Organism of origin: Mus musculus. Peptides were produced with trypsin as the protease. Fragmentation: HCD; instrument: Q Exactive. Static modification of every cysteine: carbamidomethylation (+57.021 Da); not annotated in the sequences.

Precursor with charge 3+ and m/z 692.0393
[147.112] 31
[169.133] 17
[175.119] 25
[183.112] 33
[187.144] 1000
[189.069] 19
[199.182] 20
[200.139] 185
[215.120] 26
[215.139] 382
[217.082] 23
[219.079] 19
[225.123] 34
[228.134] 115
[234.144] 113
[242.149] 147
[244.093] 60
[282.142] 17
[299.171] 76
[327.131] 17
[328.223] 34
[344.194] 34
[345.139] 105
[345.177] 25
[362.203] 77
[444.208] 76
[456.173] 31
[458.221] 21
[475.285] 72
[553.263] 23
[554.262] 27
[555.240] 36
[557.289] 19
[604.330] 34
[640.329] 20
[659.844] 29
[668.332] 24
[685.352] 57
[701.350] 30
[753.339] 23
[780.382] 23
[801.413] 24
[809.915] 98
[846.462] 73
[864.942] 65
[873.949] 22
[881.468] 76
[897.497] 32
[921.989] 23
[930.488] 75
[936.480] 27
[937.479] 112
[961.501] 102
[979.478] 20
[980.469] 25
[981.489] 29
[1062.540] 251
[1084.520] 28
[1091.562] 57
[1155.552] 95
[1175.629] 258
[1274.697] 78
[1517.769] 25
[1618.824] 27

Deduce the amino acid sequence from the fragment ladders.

For precursor m/z 692.0393 and charge 3+: neutral mass 2073.096 Da.

The y series goes from the C-terminus, and its starting value is water plus a proton (19.018):
y1 147.112: +128.094 = K
y2 234.144: +87.032 = S
y3 362.203: +128.059 = Q
y4 475.285: +113.082 = L/I
y5 604.330: +129.045 = E
y? 846.462: +242.132 = maybe E + L/I, or K + N; order not shown
y? 961.501: +115.039 = D
y? 1062.540: +101.039 = T
y? 1175.629: +113.089 = L/I
y? 1274.697: +99.068 = V
y? 1517.769: +243.072 = maybe D + Q, or E + N; order not shown
y? 1618.824: +101.055 = T
MH+ minus the last y ion: 455.28 = a gap that this step does not resolve

b series | from N-terminus | start H+ (1.007):
b2 215.139: +214.132 = maybe L/I + T; order not shown
b3 328.223: +113.084 = L/I

Between the cleavages of b 328.223 and y 1618.824, by the precursor mass: 128.06 = Q

So far the sequence reads <gap 214.132>LQT<gap 243.072>VLTD<gap 242.132>ELQSK, with masses in place of the unread parts. L stands for leucine or isoleucine, which have the same mass.

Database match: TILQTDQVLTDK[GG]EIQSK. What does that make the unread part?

214.132: TI, 214.132 by calculation
243.072: DQ, 243.086 by calculation
242.132: K[GG], 242.138 by calculation
Peptide mass: 2073.095 Da (calculated).

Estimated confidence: 99%
Marked peaks:
y1 +K: 147.112
y2 +S: 234.144
y3 +Q: 362.203
y4 +I: 475.285
y5 +E: 604.330
y6 +K[GG]: 846.462
y7 +D: 961.501
y8 +T: 1062.540
y9 +L: 1175.629
y10 +V: 1274.697
y12 +DQ: 1517.769
y13 +T: 1618.824
y13^2+: 809.915
y14^2+ +Q: 873.949
y15^2+ +L: 930.488
b2 +TI: 215.139
b3 +L: 328.223
y3-18: 344.194
y3-17: 345.177
y14-18^2+: 864.942
b8-18: 881.468
a2: 187.144
int. QV-28: 200.139
int. TD: 217.082
int. QV: 228.134
int. LQ: 242.149
int. DQ: 244.093
int. QTD-18: 327.131
int. QTD: 345.139
int. TDQV: 444.208
int. LQTD: 458.221